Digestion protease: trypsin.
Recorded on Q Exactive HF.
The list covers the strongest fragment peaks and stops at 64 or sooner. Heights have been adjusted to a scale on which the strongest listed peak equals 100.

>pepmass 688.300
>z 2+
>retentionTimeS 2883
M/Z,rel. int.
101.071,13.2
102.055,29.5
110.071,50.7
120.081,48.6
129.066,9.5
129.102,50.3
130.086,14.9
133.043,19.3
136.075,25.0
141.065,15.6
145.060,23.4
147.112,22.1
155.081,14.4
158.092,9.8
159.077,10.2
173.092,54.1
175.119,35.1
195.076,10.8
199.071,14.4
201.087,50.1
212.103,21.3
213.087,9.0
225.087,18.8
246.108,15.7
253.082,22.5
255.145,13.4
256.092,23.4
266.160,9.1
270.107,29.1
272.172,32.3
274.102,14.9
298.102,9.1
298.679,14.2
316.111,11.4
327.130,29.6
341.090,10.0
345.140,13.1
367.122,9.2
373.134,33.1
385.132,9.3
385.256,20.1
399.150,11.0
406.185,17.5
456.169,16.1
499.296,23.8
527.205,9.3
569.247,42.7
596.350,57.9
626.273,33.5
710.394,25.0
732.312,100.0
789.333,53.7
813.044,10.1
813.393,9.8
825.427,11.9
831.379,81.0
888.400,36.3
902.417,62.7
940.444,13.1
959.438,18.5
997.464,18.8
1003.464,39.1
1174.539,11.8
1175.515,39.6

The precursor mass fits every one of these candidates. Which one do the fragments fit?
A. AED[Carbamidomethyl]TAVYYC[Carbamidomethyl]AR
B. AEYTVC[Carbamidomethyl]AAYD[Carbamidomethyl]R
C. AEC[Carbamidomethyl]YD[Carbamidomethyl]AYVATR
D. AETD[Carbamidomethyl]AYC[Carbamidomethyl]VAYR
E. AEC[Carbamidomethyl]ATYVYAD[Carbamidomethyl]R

The answer is A, AED[Carbamidomethyl]TAVYYC[Carbamidomethyl]AR. b and y ions matched in the spectrum: 10 for A, 3 for B, 3 for C, 5 for D and 3 for E.

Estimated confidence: very likely
Explained peaks: {"y1 +R": 175.12, "y3 +C[Carbamidomethyl]A": 406.19, "y4 +Y": 569.25, "y5 +Y": 732.31, "y6 +V": 831.38, "y7 +A": 902.42, "y8 +T": 1003.46, "y9 +D[Carbamidomethyl]": 1175.52, "b2 +AE": 201.09, "b3 +D[Carbamidomethyl]": 373.13, "y1-17": 158.09, "b4-18": 456.17, "b5-18": 527.21, "b6-18": 626.27, "b7-18": 789.33, "a2": 173.09, "a3": 345.14, "int(D[Carbamidomethyl]T-28)": 246.11, "int(D[Carbamidomethyl]T-18)": 256.09, "int(D[Carbamidomethyl]T)": 274.10, "imm. E": 102.06, "imm. C(cam)": 133.04, "imm. Y": 136.08}